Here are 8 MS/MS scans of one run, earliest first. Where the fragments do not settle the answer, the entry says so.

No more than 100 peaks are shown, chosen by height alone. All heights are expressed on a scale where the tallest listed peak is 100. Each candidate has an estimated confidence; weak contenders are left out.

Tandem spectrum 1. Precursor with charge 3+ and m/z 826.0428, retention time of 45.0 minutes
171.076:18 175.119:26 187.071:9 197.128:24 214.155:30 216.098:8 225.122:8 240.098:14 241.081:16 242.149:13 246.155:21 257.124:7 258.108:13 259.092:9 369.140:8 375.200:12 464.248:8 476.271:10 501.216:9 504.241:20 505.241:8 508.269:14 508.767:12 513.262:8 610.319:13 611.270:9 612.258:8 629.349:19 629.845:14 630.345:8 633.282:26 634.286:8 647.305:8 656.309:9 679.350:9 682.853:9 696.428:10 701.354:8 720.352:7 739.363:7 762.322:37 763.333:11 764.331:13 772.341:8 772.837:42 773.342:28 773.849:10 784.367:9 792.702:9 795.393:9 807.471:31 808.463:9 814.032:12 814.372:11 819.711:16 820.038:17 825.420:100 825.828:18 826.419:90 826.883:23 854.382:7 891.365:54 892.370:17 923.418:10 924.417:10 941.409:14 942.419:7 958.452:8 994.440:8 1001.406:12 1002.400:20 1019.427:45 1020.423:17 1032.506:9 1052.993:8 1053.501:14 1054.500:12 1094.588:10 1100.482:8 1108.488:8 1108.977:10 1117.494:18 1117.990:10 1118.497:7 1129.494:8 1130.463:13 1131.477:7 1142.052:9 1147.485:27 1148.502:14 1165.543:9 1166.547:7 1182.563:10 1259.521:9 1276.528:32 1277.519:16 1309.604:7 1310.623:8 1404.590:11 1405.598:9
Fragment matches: 175.119 y1, 246.155 y2, 375.200 y3, 504.241 y4, 633.282 y5, 762.322 y6, 891.365 y7, 1019.427 y8, 1147.485 y9, 1276.528 y10, 1404.590 y11, 1117.494 y18 2+, 242.149 b2, 958.452 b8, 1001.406 y8-H2O, 1002.400 y8-NH3, 501.216 y8-H2O 2+, 1130.463 y9-NH3, 1108.488 y18-H2O 2+, 225.122 b2-NH3, 611.270 b5-H2O, 739.363 b6-H2O, 854.382 b7-NH3, 1182.563 b10-NH3, 1310.623 b11-H2O, 656.309 b11-NH3 2+, 784.367 b13-NH3 2+, 214.155 a2, 819.711 prec-H2O 3+, 240.098 internal QE-H2O, 241.081 internal EE-H2O, 257.124 internal QQ, 258.108 internal QE, 259.092 internal EE, 505.241 y4 isotope, 634.286 y5 isotope, 892.370 y7 isotope, 1020.423 y8 isotope, 1117.990 y18 2+ isotope, 1118.497 y18 2+ 2nd isotope, 1405.598 y11 isotope
Proposed peptide: QLEEEKNSLQEQQEEEEEAR at M+1
Reliability: fairly confident, 90%
Modified residues: none
Neutral mass: 2475.107 Da (M+1 peak)
Stretches of unproven order: Q1-L2, E3-S8

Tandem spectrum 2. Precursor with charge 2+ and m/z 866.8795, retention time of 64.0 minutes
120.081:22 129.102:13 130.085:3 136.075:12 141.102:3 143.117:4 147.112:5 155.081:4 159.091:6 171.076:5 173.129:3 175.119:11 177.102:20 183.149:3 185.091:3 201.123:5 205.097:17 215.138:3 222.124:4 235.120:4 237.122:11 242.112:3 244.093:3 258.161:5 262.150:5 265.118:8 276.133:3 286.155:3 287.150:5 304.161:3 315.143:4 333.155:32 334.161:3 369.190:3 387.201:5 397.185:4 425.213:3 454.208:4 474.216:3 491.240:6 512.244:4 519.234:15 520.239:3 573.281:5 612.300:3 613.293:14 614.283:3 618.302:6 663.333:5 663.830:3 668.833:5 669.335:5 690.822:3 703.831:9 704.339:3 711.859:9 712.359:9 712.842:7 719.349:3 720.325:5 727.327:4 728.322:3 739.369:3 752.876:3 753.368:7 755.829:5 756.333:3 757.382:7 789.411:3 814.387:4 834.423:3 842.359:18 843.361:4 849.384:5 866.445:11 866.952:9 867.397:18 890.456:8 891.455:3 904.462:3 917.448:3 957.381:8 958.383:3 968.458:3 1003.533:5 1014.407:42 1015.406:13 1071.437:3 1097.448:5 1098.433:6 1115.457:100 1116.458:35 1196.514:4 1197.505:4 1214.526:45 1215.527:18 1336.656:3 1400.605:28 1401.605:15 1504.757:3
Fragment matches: 175.119 y1, 262.150 y2, 425.213 y3, 512.244 y4, 613.293 y5, 842.359 y7, 957.381 y8, 1014.407 y9, 1115.457 y10, 1214.526 y11, 1400.605 y12, 205.097 b2, 333.155 b3, 519.234 b4, 618.302 b5, 719.349 b6, 1097.448 y10-H2O, 1098.433 y10-NH3, 1196.514 y11-H2O, 755.829 y13-H2O 2+, 315.143 b3-H2O, 177.102 a2, 491.240 a4, 173.129 internal VT-CO, 201.123 internal VT, 258.161 internal WV-CO, 276.133 internal FQ, 286.155 internal WV, 369.190 internal WVT-H2O, 387.201 internal WVT, 120.081 Imm-F, 136.075 Imm-Y, 159.091 Imm-W, 334.161 b3 isotope, 520.239 b4 isotope, 756.333 y13-H2O 2+ isotope, 843.361 y7 isotope, 958.383 y8 isotope, 1015.406 y9 isotope, 1116.458 y10 isotope, 1215.527 y11 isotope, 1401.605 y12 isotope
Proposed peptide: GFQWVTGDN(deam)NTSYSR
Reliability: leaning, 80%
Close rivals: GFQWVTGDNN(deam)TSYSR (doubtful, 15%)
The doubt is over which residue is modified.
Neutral mass: 1731.744 Da

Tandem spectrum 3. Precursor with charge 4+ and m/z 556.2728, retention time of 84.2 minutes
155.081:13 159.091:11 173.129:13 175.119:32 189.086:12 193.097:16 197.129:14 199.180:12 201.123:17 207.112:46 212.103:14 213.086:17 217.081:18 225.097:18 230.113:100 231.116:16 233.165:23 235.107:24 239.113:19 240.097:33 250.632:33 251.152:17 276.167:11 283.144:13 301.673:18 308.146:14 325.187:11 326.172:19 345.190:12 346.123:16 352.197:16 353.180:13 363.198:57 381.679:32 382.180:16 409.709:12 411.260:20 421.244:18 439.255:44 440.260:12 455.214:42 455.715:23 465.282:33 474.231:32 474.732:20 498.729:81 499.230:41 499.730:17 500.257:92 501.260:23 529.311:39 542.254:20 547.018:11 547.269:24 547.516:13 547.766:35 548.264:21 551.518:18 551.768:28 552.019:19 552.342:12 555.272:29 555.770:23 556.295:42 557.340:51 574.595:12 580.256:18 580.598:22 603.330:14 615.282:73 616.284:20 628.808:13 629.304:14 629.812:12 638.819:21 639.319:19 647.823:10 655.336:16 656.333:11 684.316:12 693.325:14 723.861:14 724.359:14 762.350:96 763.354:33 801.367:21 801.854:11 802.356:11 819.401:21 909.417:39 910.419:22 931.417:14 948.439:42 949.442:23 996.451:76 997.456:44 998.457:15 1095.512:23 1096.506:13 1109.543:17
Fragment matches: 175.119 y1, 276.167 y2, 363.198 y3, 500.257 y4, 250.632 y4 2+, 615.282 y5, 308.146 y5 2+, 762.350 y6, 381.679 y6 2+, 909.417 y7, 455.214 y7 2+, 996.451 y8, 498.729 y8 2+, 1109.543 y9, 628.808 y10 2+, 693.325 y11 2+, 801.367 y13 2+, 580.256 y14 3+, 345.190 y3-H2O, 684.316 y11-H2O 2+, 239.113 b2-H2O, 240.097 b2-NH3, 352.197 b3-H2O, 353.180 b3-NH3, 465.282 b4-H2O, 603.330 b5-NH3, 301.673 b5-H2O 2+, 819.401 b7-NH3, 409.709 b7-H2O 2+, 948.439 b8-NH3, 474.231 b8-H2O 2+, 1095.512 b9-NH3, 547.766 b9-H2O 2+, 647.823 b11-H2O 2+, 551.518 prec-H2O 4+, 551.768 prec-NH3 4+, 173.129 internal LS-CO, 189.086 internal ST, 201.123 internal LS, 207.112 internal SF-CO, 217.081 internal SE, 225.097 internal HS, 235.107 internal SF, 251.152 internal LH, 346.123 internal SEE, 382.180 y6 2+ isotope, 455.715 y7 2+ isotope, 474.732 b8-H2O 2+ isotope, 499.230 y8 2+ isotope, 499.730 y8 2+ 2nd isotope, 501.260 y4 isotope, 548.264 b9-H2O 2+ isotope, 552.019 prec-NH3 4+ isotope, 616.284 y5 isotope, 629.304 y10 2+ isotope, 763.354 y6 isotope, 910.419 y7 isotope, 949.442 b8-NH3 isotope, 997.456 y8 isotope, 998.457 y8 2nd isotope, 1096.506 b9-NH3 isotope
Proposed peptide: QQILHSEEFLSFFDHSTR at M+1
Reliability: fairly confident, 90%
Modified residues: none
Neutral mass: 2221.062 Da (M+1 peak)
Stretches of unproven order: Q1-L4, S6-E7

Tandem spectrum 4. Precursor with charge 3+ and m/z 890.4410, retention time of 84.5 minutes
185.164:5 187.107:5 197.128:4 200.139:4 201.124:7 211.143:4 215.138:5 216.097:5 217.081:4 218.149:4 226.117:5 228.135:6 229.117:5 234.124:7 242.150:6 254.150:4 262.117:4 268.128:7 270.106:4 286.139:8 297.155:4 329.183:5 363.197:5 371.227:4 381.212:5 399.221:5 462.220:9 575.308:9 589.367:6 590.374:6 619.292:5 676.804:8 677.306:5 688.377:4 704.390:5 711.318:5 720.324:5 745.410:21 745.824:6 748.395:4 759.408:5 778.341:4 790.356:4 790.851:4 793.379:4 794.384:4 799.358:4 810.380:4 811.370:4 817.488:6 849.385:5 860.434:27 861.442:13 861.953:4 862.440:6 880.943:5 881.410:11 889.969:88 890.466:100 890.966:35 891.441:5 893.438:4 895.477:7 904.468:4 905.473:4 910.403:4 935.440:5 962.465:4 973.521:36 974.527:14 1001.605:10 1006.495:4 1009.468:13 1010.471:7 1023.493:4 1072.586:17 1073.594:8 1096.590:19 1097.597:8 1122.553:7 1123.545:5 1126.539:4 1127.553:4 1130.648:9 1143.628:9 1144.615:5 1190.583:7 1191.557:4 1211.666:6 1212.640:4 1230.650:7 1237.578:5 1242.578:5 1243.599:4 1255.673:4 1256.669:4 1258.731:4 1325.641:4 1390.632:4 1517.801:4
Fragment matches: 218.149 y2, 462.220 y4, 575.308 y5, 688.377 y6, 745.410 y7, 860.434 y8, 973.521 y9, 1072.586 y10, 1143.628 y11, 1230.650 y12, 187.107 b2, 810.380 b8, 881.410 b9, 1009.468 b10, 1122.553 b11, 1237.578 b12, 619.292 b12 2+, 676.804 b13 2+, 720.324 b14 2+, 799.358 b16 2+, 200.139 y2-H2O, 201.124 y2-NH3, 329.183 y3-H2O, 1212.640 y12-H2O, 297.155 b3-H2O, 711.318 b14-H2O 2+, 790.356 b16-H2O 2+, 216.097 internal SQ, 217.081 internal ES, 229.117 internal LN(deam), 242.150 internal QL, 286.139 internal LDG, 371.227 internal SAVL, 399.221 internal AVLD, 677.306 b13 2+ isotope, 790.851 b16-H2O 2+ isotope, 861.442 y8 isotope, 862.440 y8 2nd isotope, 974.527 y9 isotope, 1010.471 b10 isotope, 1073.594 y10 isotope
Proposed peptide: VSQAESHAAQLN(deam)DSSAVLDGILDEAK
Reliability: fairly confident, 90%
Modified residues: deamidation on N12
Mass error: +6.9 ppm
Neutral mass: 2668.301 Da
Stretches of unproven order: V1-S2, Q3-A8, D23-E24, A25-K26

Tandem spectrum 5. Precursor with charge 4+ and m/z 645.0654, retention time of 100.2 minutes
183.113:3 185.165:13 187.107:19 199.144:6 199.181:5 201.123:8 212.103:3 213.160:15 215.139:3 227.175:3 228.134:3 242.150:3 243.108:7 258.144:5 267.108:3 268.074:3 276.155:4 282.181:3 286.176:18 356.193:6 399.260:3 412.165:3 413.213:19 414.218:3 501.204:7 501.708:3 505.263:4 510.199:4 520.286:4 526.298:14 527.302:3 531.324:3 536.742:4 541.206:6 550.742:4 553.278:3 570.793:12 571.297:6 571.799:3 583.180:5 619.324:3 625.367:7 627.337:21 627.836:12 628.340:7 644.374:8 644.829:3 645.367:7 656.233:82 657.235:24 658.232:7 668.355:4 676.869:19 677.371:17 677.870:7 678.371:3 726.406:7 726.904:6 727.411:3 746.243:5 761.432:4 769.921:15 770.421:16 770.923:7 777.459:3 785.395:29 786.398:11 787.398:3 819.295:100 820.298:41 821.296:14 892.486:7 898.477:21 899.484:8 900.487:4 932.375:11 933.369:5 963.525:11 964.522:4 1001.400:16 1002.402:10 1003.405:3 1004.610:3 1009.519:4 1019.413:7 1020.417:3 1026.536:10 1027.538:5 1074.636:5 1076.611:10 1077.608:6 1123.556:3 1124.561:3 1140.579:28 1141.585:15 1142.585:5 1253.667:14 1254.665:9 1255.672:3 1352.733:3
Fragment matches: 276.155 y2, 413.213 y3, 526.298 y4, 625.367 y5, 785.395 y6, 898.477 y7, 1026.536 y8, 1140.579 y9, 570.793 y9 2+, 1253.667 y10, 627.337 y10 2+, 1352.733 y11, 676.869 y11 2+, 726.406 y12 2+, 769.921 y13 2+, 258.144 y2-H2O, 1009.519 y8-NH3, 505.263 y8-NH3 2+, 1123.556 y9-NH3, 668.355 y11-NH3 2+, 286.176 internal SVV, 356.193 internal LNQ, 399.260 internal LSVV, 414.218 y3 isotope, 527.302 y4 isotope, 571.297 y9 2+ isotope, 571.799 y9 2+ 2nd isotope, 627.836 y10 2+ isotope, 628.340 y10 2+ 2nd isotope, 677.371 y11 2+ isotope, 677.870 y11 2+ 2nd isotope, 678.371 y11 2+ 3rd isotope, 726.904 y12 2+ isotope, 727.411 y12 2+ 2nd isotope, 770.421 y13 2+ isotope, 770.923 y13 2+ 2nd isotope, 786.398 y6 isotope, 787.398 y6 2nd isotope, 899.484 y7 isotope, 900.487 y7 2nd isotope, 1027.538 y8 isotope, 1124.561 y9-NH3 isotope, 1141.585 y9 isotope, 1142.585 y9 2nd isotope, 1254.665 y10 isotope, 1255.672 y10 2nd isotope
Proposed peptide: (carb)-M(ox)PC(cam)AEDYLSVVLNQLC(cam)VLHEK
Reliability: fairly confident, 90%
Modified residues: carbamylation on the N-terminus, oxidation on M1, carbamidomethylation on C3 and carbamidomethylation on C16
Mass error: +9.8 ppm
Neutral mass: 2576.232 Da
Stretches of unproven order: M1-L8, E20-K21

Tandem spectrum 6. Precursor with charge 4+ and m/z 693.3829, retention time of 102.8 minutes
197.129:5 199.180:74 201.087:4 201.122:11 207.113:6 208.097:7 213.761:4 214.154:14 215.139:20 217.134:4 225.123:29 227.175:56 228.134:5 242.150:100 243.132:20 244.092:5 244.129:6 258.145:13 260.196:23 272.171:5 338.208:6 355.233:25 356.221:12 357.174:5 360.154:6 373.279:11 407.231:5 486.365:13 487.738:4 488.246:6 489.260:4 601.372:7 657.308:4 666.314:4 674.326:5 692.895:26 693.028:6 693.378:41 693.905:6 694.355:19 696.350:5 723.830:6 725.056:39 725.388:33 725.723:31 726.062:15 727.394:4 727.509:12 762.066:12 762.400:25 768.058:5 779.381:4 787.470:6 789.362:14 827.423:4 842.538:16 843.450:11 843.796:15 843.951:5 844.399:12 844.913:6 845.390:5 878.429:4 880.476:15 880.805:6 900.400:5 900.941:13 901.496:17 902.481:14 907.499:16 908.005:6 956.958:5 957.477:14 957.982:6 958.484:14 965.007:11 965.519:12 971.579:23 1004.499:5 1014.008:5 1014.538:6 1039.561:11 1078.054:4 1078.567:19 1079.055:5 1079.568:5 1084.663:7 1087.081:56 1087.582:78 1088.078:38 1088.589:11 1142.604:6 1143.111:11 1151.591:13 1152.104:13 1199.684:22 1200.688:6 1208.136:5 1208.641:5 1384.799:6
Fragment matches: 260.196 y2, 373.279 y3, 486.365 y4, 727.509 y6, 842.538 y7, 971.579 y8, 1084.663 y9, 1199.684 y10, 1384.799 y12, 843.450 y14 2+, 907.499 y15 2+, 965.007 y16 2+, 1087.081 y18 2+, 725.056 y18 3+, 1151.591 y19 2+, 768.058 y19 3+, 1208.136 y20 2+, 242.150 b2, 355.233 b3, 1078.567 b18 2+, 762.066 b19 3+, 1142.604 y19-H2O 2+, 1143.111 y19-NH3 2+, 225.123 b2-NH3, 338.208 b3-NH3, 214.154 a2, 199.180 internal LL-CO, 215.139 internal LE-CO, 227.175 internal LL, 243.132 internal LE, 244.129 internal DK, 357.174 internal DLQ, 360.154 internal PFD, 488.246 internal PFDK, 674.326 internal PFDKW, 725.388 y18 3+ isotope, 725.723 y18 3+ 2nd isotope, 726.062 y18 3+ 3rd isotope, 762.400 b19 3+ isotope, 843.951 y14 2+ isotope, 908.005 y15 2+ isotope, 1087.582 y18 2+ isotope, 1088.078 y18 2+ 2nd isotope, 1088.589 y18 2+ 3rd isotope, 1200.688 y10 isotope, 1208.641 y20 2+ isotope
Proposed peptide: LQLLEPFDKWDGKDLEDLQILIK at M+1
Reliability: fairly confident, 90%
Modified residues: none
Neutral mass: 2769.502 Da (M+1 peak)
Stretches of unproven order: L1-Q2, P6-F7, W10-D11, G12-K13, I22-K23

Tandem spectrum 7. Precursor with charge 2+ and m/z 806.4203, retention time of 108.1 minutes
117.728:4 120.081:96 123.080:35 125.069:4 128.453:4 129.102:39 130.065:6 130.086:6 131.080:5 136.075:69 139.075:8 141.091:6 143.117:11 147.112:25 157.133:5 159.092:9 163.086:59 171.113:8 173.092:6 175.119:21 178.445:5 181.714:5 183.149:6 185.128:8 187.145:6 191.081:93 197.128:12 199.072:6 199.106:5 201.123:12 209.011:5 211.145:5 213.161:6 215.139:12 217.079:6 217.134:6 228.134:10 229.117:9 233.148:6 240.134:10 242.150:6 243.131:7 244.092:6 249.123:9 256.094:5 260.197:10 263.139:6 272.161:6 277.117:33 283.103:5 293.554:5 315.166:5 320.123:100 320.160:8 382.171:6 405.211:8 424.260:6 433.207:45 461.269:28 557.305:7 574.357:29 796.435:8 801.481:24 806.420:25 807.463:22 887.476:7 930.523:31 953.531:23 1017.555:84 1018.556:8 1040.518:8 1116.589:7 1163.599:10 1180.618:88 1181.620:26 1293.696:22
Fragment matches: 147.112 y1, 260.197 y2, 461.269 y4, 574.357 y5, 801.481 y7, 930.523 y8, 1017.555 y9, 1180.618 y10, 1293.696 y11, 129.102 y1-H2O, 130.086 y1-NH3, 1163.599 y10-NH3, 806.420 prec 2+, 315.166 internal LNS, 120.081 Imm-F, 136.075 Imm-Y, 1018.556 y9 isotope, 1181.620 y10 isotope
Proposed peptide: (ac)-FEIYSENILNSLK
Reliability: confident, 99%
Modified residues: acetylation on the N-terminus
Mass error: +4.3 ppm
Neutral mass: 1610.826 Da
Stretches of unproven order: F1-E2, N7-I8, N10-S11

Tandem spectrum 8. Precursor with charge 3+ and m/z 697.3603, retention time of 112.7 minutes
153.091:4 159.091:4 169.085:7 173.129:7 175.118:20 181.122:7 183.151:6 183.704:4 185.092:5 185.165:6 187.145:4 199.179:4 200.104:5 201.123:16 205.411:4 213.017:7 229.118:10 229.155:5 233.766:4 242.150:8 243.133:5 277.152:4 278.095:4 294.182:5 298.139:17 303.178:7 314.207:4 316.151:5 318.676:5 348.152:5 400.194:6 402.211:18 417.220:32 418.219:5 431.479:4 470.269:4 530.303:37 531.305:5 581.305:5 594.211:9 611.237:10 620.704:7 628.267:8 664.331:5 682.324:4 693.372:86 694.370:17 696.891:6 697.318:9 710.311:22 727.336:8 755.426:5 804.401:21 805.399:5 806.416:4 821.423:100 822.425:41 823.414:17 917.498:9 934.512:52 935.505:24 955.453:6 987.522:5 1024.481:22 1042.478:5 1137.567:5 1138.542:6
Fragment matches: 175.118 y1, 303.178 y2, 417.220 y3, 530.303 y4, 693.372 y5, 821.423 y6, 934.512 y7, 628.267 b6, 727.336 b7, 955.453 b9, 1042.478 b10, 400.194 y3-NH3, 804.401 y6-NH3, 917.498 y7-NH3, 611.237 b6-NH3, 710.311 b7-NH3, 1024.481 b10-H2O, 1137.567 b11-H2O, 1138.542 b11-NH3, 173.129 internal SL-CO, 201.123 internal SL, 229.118 internal ID, 242.150 internal LQ, 298.139 internal IDS-H2O, 314.207 internal SLL, 316.151 internal IDS, 531.305 y4 isotope, 694.370 y5 isotope, 805.399 y6-NH3 isotope, 822.425 y6 isotope
Proposed peptide: NNDGNLVIDSLLQYINQR at M+1
Reliability: fairly confident, 90%
Modified residues: none
Neutral mass: 2089.059 Da (M+1 peak)
Stretches of unproven order: N1-L6, I8-D9

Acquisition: The sample comes from Homo sapiens. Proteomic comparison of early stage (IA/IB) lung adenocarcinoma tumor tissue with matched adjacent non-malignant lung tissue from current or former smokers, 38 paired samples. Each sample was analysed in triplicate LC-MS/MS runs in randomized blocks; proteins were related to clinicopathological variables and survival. Recorded for this sample: material: lung tissue; clinical group: adjacent non-malignant lung tissue; method: nanoLC-MS/MS, Q Exactive Plus, data-dependent, label-free. The protease here was trypsin. Fragmentation by HCD.